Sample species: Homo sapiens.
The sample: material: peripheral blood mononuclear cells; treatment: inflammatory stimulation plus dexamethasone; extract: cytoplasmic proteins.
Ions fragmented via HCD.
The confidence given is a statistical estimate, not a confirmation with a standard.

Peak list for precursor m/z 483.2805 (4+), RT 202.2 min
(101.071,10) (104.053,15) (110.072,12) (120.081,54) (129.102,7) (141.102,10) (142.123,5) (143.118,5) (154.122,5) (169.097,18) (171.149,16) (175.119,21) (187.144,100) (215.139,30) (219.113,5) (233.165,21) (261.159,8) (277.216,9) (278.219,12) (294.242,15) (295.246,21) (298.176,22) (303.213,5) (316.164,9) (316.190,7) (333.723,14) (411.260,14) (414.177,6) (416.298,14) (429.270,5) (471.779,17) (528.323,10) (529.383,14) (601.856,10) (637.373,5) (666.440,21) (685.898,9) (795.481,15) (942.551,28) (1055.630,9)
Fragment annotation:
- y1 +R, 175.119
- y2 +K, 303.213
- y3 +I, 416.298
- y4 +I, 529.383
- y5 +H, 666.440
- y5^2, 333.723
- y6 +E, 795.481
- y7 +F, 942.551
- y7^2, 471.779
- y8 +I, 1055.630
- y8^2, 528.323
- y9^2 +F, 601.856
- y10^2 +A, 637.373
- y11^2 +P, 685.898
- b2 +TI, 215.139
- b3 +T, 316.190
- b4 +I, 429.270
- b3-H2O, 298.176
- b4-H2O, 411.260
- a2, 187.144
- internal PA-CO, 141.102
- internal PA, 169.097
- internal AF, 219.113
- internal FI-CO, 233.165
- internal FI, 261.159
- internal PAF, 316.164
- internal FEH, 414.177
- immonium M, 104.053
- immonium H, 110.072
- immonium F, 120.081
Likeliest peptide: TITIMPAFIFEHIIKR 99%
Mods: none | Calculated mass: 1929.0910 Da | Precursor mass error: +1.0 ppm | Protein: Syntenin-1 (SDCBP, O00560) | Residues: 266-281 | Precursor neutral mass: 1929.093 Da | Residues the ladder does not order: T1-I2